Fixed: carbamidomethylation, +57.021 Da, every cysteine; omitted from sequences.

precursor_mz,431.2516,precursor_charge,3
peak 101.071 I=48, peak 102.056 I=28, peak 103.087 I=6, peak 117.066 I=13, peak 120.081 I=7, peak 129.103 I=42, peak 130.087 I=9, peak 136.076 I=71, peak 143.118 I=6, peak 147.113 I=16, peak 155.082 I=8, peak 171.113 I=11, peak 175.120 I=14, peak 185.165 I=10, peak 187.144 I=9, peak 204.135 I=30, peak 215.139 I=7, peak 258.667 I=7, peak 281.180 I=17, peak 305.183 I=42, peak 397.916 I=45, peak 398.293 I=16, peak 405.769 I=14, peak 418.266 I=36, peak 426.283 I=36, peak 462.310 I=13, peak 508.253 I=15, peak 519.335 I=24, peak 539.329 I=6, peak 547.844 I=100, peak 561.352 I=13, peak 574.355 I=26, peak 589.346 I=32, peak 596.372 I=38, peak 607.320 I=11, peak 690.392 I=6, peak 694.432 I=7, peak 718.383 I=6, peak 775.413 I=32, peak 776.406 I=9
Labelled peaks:
y(1) +K: 147.113
y(2) +G: 204.135
y(3) +T: 305.183
y(4) +L: 418.266
y(6) +GV: 574.355
b(4): 426.283
b(5) +Y: 589.346
b(6) +E: 718.383
b(7) +G: 775.413
y(1)-H2O: 129.103
y(1)-NH3: 130.087
a(5): 561.352
a(6): 690.392
imm. E: 102.056
imm. Y: 136.076
Interpretation: IRGVYEGVLTGK, 99%
Modifications: none
Elemental formula: C58H98N16O17
Explained intensity: 48%
From protein: Glutamate dehydrogenase (ANACAC_03049, B0MHT7)
Position in protein: 205-216
Organism: Anaerostipes caccae
Stretches of unproven order: I1-V4

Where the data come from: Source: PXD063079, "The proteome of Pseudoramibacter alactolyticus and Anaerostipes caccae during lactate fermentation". Species in the dataset: Anaerostipes caccae and Pseudoramibacter alactolyticus. Protease for the digest: trypsin. Measured on Q Exactive (HCD).